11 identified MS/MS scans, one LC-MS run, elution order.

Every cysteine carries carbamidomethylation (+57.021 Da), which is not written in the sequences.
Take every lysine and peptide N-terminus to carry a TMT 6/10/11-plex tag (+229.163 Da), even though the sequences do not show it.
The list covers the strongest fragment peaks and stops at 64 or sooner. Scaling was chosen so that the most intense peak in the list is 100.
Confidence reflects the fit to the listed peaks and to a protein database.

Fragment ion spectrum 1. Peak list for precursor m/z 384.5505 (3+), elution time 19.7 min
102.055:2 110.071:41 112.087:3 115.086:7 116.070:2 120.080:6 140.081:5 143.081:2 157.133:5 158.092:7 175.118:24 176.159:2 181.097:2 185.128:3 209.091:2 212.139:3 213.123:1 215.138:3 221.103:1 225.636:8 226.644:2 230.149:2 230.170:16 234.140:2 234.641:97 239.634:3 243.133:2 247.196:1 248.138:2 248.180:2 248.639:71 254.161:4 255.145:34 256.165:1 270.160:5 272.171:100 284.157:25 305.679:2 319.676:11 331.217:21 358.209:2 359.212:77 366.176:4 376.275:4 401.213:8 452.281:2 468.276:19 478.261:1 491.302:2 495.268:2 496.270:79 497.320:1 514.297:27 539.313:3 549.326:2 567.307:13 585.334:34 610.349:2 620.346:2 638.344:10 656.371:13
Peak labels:
y1: 175.118
y2: 272.171
y3: 401.213
y4: 514.297
y5: 585.334
y6: 656.371
b1: 359.212
b2: 496.270
b2^2: 248.639
b3: 567.307
b3^2: 284.157
b4: 638.344
b4^2: 319.676
y1-NH3: 158.092
y2-H2O: 254.161
y2-NH3: 255.145
b2-H2O: 478.261
b2-H2O^2: 239.634
a1: 331.217
a2: 468.276
a3: 539.313
a4: 610.349
int. AA-CO: 115.086
int. AA: 143.081
int. AL-CO: 157.133
int. AL: 185.128
int. LE-CO: 215.138
int. LE: 243.133
int. AAL: 256.165
immonium E: 102.055
immonium H: 110.071
immonium R-NH3: 112.087
tag ion: 230.170
What it could be:
  EHAALEPR - 0.99
Calculated monoisotopic mass: 1150.6298 Da
Share of listed intensity explained: 80%
Bonds covered: 7 of 7
Protein: Aconitate hydratase, mitochondrial (ACO2, A0ABI8ADN6)
Taxon: Felis catus

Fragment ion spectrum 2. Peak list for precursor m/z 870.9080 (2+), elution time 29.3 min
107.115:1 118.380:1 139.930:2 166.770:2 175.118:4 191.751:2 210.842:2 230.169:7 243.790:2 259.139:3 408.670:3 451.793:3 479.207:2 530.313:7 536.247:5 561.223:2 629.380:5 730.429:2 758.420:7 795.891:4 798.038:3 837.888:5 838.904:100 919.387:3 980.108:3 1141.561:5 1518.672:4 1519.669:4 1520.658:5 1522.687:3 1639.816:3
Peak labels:
y1: 175.118
y4: 536.247
b4: 530.313
b5: 629.380
b6: 758.420
y2-NH3: 259.139
y8-CH4SO: 919.387
b10-CH4SO: 1141.561
a6: 730.429
precursor-CH4SO^2: 838.904
tag ion: 230.169
What it could be:
  GGSVVEM[Oxidation]QGDEMTR - 0.90
Calculated monoisotopic mass: 1739.8021 Da
Share of listed intensity explained: 73%
Bonds covered: 5 of 13
Protein: Isocitrate dehydrogenase [NADP] (IDH1, A0ABI7YFB6)
Taxon: Felis catus

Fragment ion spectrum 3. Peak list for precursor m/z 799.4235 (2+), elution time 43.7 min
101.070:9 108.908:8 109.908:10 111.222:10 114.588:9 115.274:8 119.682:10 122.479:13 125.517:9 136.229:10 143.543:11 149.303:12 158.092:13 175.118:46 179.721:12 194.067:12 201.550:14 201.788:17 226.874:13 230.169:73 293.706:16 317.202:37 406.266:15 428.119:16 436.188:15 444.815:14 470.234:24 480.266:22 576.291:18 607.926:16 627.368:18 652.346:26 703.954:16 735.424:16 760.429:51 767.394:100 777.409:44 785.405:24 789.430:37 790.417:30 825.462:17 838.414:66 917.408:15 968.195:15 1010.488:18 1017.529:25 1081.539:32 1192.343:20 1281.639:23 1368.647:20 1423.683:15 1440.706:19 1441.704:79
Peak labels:
y1: 175.118
y7: 760.429
y10: 1017.529
y12: 1281.639
b1: 317.202
b2: 480.266
b4: 652.346
b6: 838.414
b8: 1010.488
b9: 1081.539
y1-NH3: 158.092
precursor-H2O^2: 790.417
immonium Q: 101.070
tag ion: 230.169
What it could be:
  SYTAADTAAQITR - 0.99
Calculated monoisotopic mass: 1596.8310 Da
Share of listed intensity explained: 38%
Bonds covered: 8 of 12

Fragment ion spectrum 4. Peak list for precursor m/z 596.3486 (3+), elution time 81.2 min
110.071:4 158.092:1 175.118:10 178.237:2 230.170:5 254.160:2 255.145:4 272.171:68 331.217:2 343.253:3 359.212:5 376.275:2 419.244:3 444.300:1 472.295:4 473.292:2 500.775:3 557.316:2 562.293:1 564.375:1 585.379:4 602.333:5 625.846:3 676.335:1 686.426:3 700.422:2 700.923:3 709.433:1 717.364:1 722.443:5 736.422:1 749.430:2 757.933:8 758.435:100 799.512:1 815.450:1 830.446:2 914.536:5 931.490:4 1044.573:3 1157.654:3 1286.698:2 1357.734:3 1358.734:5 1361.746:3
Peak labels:
y1: 175.118
y2: 272.171
b1: 359.212
b2: 472.295
b3: 585.379
b4: 686.426
b5: 799.512
b6: 914.536
b8^2: 700.923
b9^2: 758.435
y1-NH3: 158.092
y2-H2O: 254.160
y2-NH3: 255.145
b9-H2O^2: 749.430
a1: 331.217
a2: 444.300
int. KD: 473.292
int. DEK: 602.333
int. DEKD: 717.364
tag ion: 230.170
What it could be:
  ELLTLDEKDPR - 0.99
Calculated monoisotopic mass: 1786.0242 Da
Share of listed intensity explained: 76%
Bonds covered: 9 of 10
Protein: Small ribosomal subunit protein uS4 (RPS9, A0ABI8AN47)
Taxon: Felis catus

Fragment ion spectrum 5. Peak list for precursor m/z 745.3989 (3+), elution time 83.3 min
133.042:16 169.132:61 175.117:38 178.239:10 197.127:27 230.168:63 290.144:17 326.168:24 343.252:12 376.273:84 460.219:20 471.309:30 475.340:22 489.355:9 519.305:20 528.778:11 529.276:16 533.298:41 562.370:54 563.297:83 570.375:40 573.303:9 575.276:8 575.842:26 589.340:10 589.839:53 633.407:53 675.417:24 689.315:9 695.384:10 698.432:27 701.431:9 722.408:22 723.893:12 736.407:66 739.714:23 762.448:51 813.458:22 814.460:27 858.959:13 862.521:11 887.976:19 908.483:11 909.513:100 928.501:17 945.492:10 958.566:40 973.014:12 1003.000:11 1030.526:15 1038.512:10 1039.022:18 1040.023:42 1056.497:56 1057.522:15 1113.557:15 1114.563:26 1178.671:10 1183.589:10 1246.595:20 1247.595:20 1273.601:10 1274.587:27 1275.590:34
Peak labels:
y1: 175.117
y2: 290.144
y5: 575.276
y6: 689.315
y10: 1056.497
y14^2: 887.976
y15^2: 945.492
b2: 460.219
b5^2: 533.298
b6: 1178.671
b6^2: 589.839
b8^2: 695.384
b9^2: 723.893
b12^2: 858.959
b13^2: 908.483
b14^2: 973.014
b15^2: 1030.526
precursor-NH3^3: 739.714
tag ion: 230.168
What it could be:
  DDFTKIPNGVNGVEDR - 0.99
Calculated monoisotopic mass: 2233.1745 Da
Share of listed intensity explained: 25%
Bonds covered: 12 of 15
Protein: Amidohydrolase-related domain-containing protein (DPYS, A0ABI7YJM2)
Taxon: Felis catus

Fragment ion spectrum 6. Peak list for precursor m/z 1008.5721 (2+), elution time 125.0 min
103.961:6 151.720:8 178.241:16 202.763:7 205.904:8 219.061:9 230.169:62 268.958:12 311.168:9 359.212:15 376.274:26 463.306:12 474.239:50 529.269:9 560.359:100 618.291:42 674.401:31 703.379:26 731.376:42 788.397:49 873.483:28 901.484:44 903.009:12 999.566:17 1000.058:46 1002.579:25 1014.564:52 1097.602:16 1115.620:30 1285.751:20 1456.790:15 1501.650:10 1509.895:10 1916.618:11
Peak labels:
y1: 376.274
y2: 463.306
y3: 560.359
y4: 674.401
y7: 1002.579
b1: 359.212
b2: 474.239
b4: 618.291
b5: 731.376
b6: 788.397
b7: 901.484
b8: 1014.564
b9: 1115.620
b12: 1456.790
b9-H2O: 1097.602
a5: 703.379
a7: 873.483
precursor-H2O^2: 999.566
precursor-NH3^2: 1000.058
tag ion: 230.169
What it could be:
  EDSGIGILTLNNPSK - 0.99
Calculated monoisotopic mass: 2015.1305 Da
Share of listed intensity explained: 83%
Bonds covered: 12 of 14
Protein: Ethylmalonyl-CoA decarboxylase (ECHDC1, A0ABI7XGP5)
Taxon: Felis catus

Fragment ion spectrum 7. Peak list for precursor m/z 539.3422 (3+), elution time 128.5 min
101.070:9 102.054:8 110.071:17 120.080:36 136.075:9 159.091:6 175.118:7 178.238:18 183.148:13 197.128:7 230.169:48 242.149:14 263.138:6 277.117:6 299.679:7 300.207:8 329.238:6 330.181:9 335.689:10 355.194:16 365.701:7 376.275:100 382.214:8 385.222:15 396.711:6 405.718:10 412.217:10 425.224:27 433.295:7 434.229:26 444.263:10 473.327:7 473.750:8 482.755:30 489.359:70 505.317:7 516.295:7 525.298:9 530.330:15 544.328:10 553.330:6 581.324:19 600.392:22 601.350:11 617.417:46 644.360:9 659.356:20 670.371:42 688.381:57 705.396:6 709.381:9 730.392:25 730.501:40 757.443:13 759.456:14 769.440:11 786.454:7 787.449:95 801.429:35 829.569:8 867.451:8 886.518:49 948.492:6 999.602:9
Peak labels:
y1: 376.275
y2: 489.359
y3: 617.417
y4: 730.501
y5: 829.569
b3: 544.328
b4: 601.350
b5: 688.381
b6: 787.449
b7: 886.518
b8: 999.602
y3-NH3: 600.392
b5-H2O: 670.371
b6-H2O: 769.440
a6: 759.456
int. LQ: 242.149
immonium Q: 101.070
tag ion: 230.169
What it could be:
  SNLGSVVLQLK - 0.99
Calculated monoisotopic mass: 1615.0074 Da
Share of listed intensity explained: 54%
Bonds covered: 8 of 10
Protein: RNA helicase (DHX15, A0ABI7YXM1)
Taxon: Felis catus

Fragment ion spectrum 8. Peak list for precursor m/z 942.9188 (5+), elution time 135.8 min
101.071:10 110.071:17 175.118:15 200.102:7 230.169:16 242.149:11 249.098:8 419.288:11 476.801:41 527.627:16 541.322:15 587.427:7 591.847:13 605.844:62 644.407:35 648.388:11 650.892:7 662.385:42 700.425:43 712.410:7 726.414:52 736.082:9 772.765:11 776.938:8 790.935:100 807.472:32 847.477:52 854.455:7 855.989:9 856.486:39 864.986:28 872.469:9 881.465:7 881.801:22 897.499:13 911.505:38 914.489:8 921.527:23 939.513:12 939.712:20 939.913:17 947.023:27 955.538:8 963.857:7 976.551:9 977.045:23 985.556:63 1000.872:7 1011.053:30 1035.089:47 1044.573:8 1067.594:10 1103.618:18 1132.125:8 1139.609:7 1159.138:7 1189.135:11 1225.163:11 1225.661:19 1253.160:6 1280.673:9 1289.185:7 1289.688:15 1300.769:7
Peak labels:
y1: 175.118
y6: 644.407
y8: 856.486
y10: 1300.769
y10^2: 650.892
y11^2: 700.425
y13^2: 807.472
y14^2: 864.986
y15^2: 921.527
y16^2: 985.556
y17^2: 1035.089
y18^2: 1103.618
y18^3: 736.082
y20^2: 1225.163
y21^2: 1289.185
y22^3: 897.499
y24^3: 963.857
b1: 587.427
b3^2: 419.288
b4^2: 476.801
b5^2: 541.322
b6^2: 605.844
b7^2: 662.385
b8^2: 726.414
b9^2: 790.935
b9^3: 527.627
b10^2: 847.477
b11^2: 911.505
b12^2: 947.023
b13^2: 1011.053
b14^2: 1067.594
b16^2: 1189.135
b17^2: 1253.160
b18^3: 881.465
b19^3: 914.489
y16-H2O^2: 976.551
y16-NH3^2: 977.045
y19-NH3^2: 1159.138
y21-NH3^2: 1280.673
precursor-NH3^5: 939.513
int. QA: 200.102
int. IQ: 242.149
immonium Q: 101.071
immonium H: 110.071
tag ion: 230.169
precursor-NH3^5 M+1: 939.712
precursor-NH3^5 M+2: 939.913
y20^2 M+1: 1225.661
y21^2 M+1: 1289.688
What it could be:
  KLHDEEIQELQAQIQDQHVQIDVDVSKPDLTAALR - 0.99
Calculated monoisotopic mass: 4709.5597 Da
Share of listed intensity explained: 89%
Bonds covered: 26 of 34
Protein: Vimentin (VIM, A0ABI7YXG4)
Taxon: Felis catus

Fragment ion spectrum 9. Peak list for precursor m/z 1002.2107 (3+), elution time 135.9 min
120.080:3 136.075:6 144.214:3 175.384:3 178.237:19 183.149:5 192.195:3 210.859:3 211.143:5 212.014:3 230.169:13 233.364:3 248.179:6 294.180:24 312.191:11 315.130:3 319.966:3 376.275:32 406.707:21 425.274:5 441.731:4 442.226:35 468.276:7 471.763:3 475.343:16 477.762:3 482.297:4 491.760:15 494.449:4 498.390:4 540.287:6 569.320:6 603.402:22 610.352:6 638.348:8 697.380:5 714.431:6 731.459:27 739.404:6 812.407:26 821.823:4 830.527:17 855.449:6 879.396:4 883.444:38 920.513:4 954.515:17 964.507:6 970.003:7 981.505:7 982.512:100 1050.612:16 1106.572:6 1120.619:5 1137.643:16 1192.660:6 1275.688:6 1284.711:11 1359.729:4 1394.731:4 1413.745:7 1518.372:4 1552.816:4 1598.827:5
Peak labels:
y1: 376.275
y2: 475.343
y3: 603.402
y4: 731.459
y5: 830.527
y7: 1050.612
y8: 1137.643
y9: 1284.711
y10: 1413.745
y12: 1598.827
b2: 468.276
b3: 569.320
b4: 697.380
b5: 812.407
b5^2: 406.707
b6: 883.444
b6^2: 442.226
b7: 982.512
b7^2: 491.760
b8^2: 540.287
b9: 1192.660
y4-NH3: 714.431
y8-NH3: 1120.619
y15-H2O^2: 954.515
b7-H2O: 964.507
b10-H2O: 1275.688
b10-H2O^2: 638.348
a6: 855.449
int. PL-CO: 183.149
int. PL: 211.143
int. PLT-H2O: 294.180
int. PLT: 312.191
int. QDA: 315.130
int. PLTL: 425.274
int. PLTLG: 482.297
int. PLTLGQ: 610.352
immonium F: 120.080
immonium Y: 136.075
tag ion: 230.169
What it could be:
  THTQDAVPLTLGQEFSGYVQQVK - 0.99
Calculated monoisotopic mass: 3003.6071 Da
Share of listed intensity explained: 83%
Bonds covered: 18 of 22
Protein: Fumarate hydratase, mitochondrial (FH, A0ABI7WHS5)
Taxon: Felis catus

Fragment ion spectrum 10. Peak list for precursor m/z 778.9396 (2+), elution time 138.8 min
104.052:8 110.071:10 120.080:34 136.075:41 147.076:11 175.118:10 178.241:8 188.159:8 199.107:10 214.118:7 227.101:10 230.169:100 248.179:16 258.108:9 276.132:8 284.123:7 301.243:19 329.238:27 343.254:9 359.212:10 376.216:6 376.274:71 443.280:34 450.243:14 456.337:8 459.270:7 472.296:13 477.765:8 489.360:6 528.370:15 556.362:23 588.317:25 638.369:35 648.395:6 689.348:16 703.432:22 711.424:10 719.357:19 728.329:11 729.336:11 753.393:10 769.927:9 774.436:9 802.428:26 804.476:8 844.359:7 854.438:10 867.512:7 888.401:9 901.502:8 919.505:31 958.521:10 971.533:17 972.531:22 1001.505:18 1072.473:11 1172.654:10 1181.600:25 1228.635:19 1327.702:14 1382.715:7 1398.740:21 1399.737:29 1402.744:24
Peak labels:
y1: 376.274
y3: 638.369
y4: 753.393
y5: 854.438
y6: 1001.505
y8: 1228.635
b1: 329.238
b2: 443.280
b3: 556.362
b4: 703.432
b5: 804.476
b6: 919.505
b8: 1181.600
b6-H2O: 901.502
a1: 301.243
a3: 528.370
precursor-H2O^2: 769.927
immonium F: 120.080
tag ion: 230.169
What it could be:
  VNLFTDFDK - 0.99
Calculated monoisotopic mass: 1555.8652 Da
Share of listed intensity explained: 48%
Bonds covered: 7 of 8
Protein: Eukaryotic translation initiation factor 3 subunit B (EIF3B, A0ABI7W587)
Taxon: Felis catus

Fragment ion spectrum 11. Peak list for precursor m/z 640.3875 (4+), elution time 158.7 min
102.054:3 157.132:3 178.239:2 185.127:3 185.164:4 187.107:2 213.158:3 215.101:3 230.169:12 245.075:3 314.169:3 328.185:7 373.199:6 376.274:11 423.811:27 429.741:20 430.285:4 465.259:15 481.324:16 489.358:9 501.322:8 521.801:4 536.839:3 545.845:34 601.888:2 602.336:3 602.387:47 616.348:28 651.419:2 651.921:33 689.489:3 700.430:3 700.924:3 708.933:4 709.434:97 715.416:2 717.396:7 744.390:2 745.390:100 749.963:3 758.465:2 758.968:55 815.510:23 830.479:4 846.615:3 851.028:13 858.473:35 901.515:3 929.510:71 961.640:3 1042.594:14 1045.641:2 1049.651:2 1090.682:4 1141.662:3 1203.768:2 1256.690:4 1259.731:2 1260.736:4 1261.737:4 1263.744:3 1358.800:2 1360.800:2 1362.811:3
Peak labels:
y1: 376.274
y2: 489.358
y3: 846.615
y3^2: 423.811
y4: 961.640
y4^2: 481.324
y5: 1090.682
y5^2: 545.845
y6: 1203.768
y6^2: 602.387
y7^2: 651.921
y8^2: 709.434
y9^2: 758.968
y10^2: 815.510
y11^2: 851.028
b2: 430.285
b3: 501.322
b4: 616.348
b5: 745.390
b6: 858.473
b7: 929.510
b8: 1042.594
b9: 1141.662
b10: 1256.690
y5-H2O^2: 536.839
y8-H2O^2: 700.430
y8-NH3^2: 700.924
y9-H2O^2: 749.963
a5: 717.396
a6: 830.479
a7: 901.515
int. LA-CO: 157.132
int. LA: 185.127
int. LV-CO: 185.164
int. VD-CO: 187.107
int. LV: 213.158
int. VD: 215.101
int. DE: 245.075
int. ELA: 314.169
int. LVD: 328.185
int. EDK: 602.336
int. LEDK: 715.416
immonium E: 102.054
tag ion: 230.169
What it could be:
  SLADELALVDVLEDKLK - 0.99
Calculated monoisotopic mass: 2557.5187 Da
Share of listed intensity explained: 89%
Bonds covered: 15 of 16
Protein: L-lactate dehydrogenase (LDHB, A0ABI7YQD8)
Taxon: Felis catus

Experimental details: The sample was prepared from Felis catus. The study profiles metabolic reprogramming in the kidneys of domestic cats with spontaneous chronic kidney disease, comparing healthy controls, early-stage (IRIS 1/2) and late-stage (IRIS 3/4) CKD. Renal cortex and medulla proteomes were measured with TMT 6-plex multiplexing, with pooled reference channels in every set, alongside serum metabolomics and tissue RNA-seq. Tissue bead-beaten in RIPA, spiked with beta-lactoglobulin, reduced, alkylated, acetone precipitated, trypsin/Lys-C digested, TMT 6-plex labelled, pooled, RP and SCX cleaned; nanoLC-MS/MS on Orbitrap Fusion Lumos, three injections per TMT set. Protein digestion was performed with trypsin. Acquisition instrument: Orbitrap Fusion Lumos.